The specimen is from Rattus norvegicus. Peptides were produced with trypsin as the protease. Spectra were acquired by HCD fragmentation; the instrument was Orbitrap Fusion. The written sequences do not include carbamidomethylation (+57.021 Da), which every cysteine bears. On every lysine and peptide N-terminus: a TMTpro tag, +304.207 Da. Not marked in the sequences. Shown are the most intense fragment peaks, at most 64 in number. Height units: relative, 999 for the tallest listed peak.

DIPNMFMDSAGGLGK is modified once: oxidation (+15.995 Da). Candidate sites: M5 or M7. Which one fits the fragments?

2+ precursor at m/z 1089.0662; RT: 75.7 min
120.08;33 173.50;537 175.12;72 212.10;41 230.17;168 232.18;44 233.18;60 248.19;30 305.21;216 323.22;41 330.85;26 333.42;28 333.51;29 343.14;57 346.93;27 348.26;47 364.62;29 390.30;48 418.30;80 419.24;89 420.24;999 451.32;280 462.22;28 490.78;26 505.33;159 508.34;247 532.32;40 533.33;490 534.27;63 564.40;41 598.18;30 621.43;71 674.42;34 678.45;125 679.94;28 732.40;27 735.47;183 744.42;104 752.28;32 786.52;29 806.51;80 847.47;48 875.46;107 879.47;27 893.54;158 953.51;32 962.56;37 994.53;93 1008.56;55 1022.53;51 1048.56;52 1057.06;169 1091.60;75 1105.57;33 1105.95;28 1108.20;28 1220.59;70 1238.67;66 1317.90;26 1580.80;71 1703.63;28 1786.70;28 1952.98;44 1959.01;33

Fits M7, not M5: b5 at 875.46 and b6 at 1022.53. The modification lies on M7, hence DIPNMFM(+15.99)DSAGGLGK.

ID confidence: confident, 99%
Ion assignments: 451.32 y1 | 508.34 y2 | 621.43 y3 | 678.45 y4 | 735.47 y5 | 806.51 y6 | 893.54 y7 | 1008.56 y8 | 420.24 b1 | 533.33 b2 | 744.42 b4 | 875.46 b5 | 1022.53 b6 | 1091.60 y9-CH4SO | 1238.67 y10-CH4SO | 1580.80 y13-CH4SO | 1105.57 b7-CH4SO | 1220.59 b8-CH4SO | 505.33 a2 | 847.47 a5 | 994.53 a6 | 1057.06 prec-CH4SO++ | 212.10 PN internal | 343.14 PNM internal | 752.28 PNMFM(+15.99)D internal | 120.08 F immonium | 305.21 tag ion